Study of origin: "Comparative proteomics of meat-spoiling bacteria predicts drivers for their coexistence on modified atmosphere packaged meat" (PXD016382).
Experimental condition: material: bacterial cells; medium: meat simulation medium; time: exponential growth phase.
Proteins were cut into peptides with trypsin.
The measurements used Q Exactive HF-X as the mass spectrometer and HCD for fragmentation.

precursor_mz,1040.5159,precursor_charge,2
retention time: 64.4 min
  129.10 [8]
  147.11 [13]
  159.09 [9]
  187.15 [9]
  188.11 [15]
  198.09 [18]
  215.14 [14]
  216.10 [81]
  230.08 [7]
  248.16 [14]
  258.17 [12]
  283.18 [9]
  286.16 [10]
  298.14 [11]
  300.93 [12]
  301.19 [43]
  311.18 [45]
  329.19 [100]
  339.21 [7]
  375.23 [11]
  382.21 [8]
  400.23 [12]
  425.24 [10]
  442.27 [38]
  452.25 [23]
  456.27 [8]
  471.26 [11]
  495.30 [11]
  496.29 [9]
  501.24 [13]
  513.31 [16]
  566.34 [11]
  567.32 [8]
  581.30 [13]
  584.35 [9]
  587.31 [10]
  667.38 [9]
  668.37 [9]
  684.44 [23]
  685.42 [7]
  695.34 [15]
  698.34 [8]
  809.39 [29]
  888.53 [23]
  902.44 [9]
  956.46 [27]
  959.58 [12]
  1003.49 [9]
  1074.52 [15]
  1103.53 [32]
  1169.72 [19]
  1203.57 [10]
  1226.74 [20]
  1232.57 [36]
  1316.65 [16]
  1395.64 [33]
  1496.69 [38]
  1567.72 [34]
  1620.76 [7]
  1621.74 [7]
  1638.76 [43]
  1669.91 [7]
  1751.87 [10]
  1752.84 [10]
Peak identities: 147.11 y1, 248.16 y2, 452.25 y4, 581.30 y5, 695.34 y6, 809.39 y7, 956.46 y8, 1103.53 y9, 1232.57 y10, 1395.64 y11, 1496.69 y12, 1567.72 y13, 1638.76 y14, 216.10 b2, 329.19 b3, 442.27 b4, 513.31 b5, 584.35 b6, 129.10 y1-H2O, 1620.76 y14-H2O, 1621.74 y14-NH3, 198.09 b2-H2O, 311.18 b3-H2O, 425.24 b4-NH3, 495.30 b5-H2O, 496.29 b5-NH3, 566.34 b6-H2O, 567.32 b6-NH3, 667.38 b7-H2O, 668.37 b7-NH3, 188.11 a2, 301.19 a3, 187.15 TL-CO internal, 215.14 TL internal
Top hit: NTLIAATYEFFNNEGFTK [confident, 99%]
Modified residues: none
Elemental formula: C96H138N22O30
Precursor error: +10.7 ppm
Share of listed intensity explained: 70%
Neutral mass: 2079.017 Da